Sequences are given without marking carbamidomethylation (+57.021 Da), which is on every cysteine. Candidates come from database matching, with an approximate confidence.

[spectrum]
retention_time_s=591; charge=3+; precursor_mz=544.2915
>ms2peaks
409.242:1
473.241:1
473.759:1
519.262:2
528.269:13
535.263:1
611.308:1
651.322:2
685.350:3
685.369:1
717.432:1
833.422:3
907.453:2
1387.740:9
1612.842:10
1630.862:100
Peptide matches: {"DKQELAETQKELAK": 0.60}
Peaks accounted for: 409.242: y7++, 473.759: y8++, 1387.740: y12, 685.350: b6, 685.369: y12-H2O++, 1630.862: precursor

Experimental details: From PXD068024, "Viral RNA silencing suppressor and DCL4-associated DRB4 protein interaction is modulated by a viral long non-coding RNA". Material from Nicotiana benthamiana was analysed. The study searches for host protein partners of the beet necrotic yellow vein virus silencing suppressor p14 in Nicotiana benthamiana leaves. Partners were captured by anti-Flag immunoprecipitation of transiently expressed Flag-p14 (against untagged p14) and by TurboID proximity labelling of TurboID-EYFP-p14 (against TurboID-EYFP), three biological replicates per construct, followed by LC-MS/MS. The sample: material: leaf; treatment: TurboID-EYFP-p14 (bait); extract: streptavidin enrichment of biotinylated proteins; dose: 200 µM biotin; time: 40 h post-infiltration plus 6 h biotin; method: timsTOF Pro 2, DDA. Digestion enzyme: trypsin.